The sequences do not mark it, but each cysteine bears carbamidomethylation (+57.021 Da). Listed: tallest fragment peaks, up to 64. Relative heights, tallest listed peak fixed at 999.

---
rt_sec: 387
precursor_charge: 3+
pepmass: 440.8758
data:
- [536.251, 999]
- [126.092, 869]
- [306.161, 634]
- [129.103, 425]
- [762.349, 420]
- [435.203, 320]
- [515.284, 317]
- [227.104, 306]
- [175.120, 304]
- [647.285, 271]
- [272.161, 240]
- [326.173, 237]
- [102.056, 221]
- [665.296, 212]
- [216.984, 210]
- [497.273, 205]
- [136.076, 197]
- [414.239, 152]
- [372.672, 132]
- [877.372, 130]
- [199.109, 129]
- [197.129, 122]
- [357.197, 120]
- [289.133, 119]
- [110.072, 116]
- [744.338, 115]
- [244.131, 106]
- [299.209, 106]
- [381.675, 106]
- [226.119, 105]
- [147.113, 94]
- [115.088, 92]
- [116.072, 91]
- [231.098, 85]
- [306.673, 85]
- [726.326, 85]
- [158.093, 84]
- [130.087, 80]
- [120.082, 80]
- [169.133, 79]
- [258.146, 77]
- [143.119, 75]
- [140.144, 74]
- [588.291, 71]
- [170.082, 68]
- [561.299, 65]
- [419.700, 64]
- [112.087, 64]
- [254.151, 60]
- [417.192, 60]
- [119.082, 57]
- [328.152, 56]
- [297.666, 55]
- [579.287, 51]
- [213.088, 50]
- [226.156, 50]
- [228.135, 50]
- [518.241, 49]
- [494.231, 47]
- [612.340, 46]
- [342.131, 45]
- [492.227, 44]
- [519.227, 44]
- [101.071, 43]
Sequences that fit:
  TKK[+86.0004]DPETEMR (50%)
  TK[+86.0004]KDPETEMR (50%)
The fragments leave the site open.
Measured neutral mass: 1319.606 Da
Peak identities, assuming the first: y1 = 175.120; y2 = 306.161; y3 = 435.203; y4 = 536.251; y5 = 665.296; y6 = 762.349; y6^2 = 381.675; y7 = 877.372; y1-NH3 = 158.093; y2-NH3 = 289.133; y3-H2O = 417.192; y4-H2O = 518.241; y4-NH3 = 519.227; y5-H2O = 647.285; y6-H2O = 744.338; y6-H2O^2 = 372.672; internal-PET = 328.152; internal-DPE = 342.131; imm(E) = 102.056; imm(R-NH3) = 112.087

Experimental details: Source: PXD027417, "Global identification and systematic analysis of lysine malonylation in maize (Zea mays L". Sample source (organism): Zea mays. Conditions of this sample: strain: Qingnong-11; material: young leaves; time: four-leaf stage; setting: greenhouse, 25 °C; extract: anti-malonyllysine antibody enrichment of tryptic peptides. Peptides were generated by digestion with trypsin. Peptides were fragmented with HCD and the spectra were recorded on Q Exactive Plus.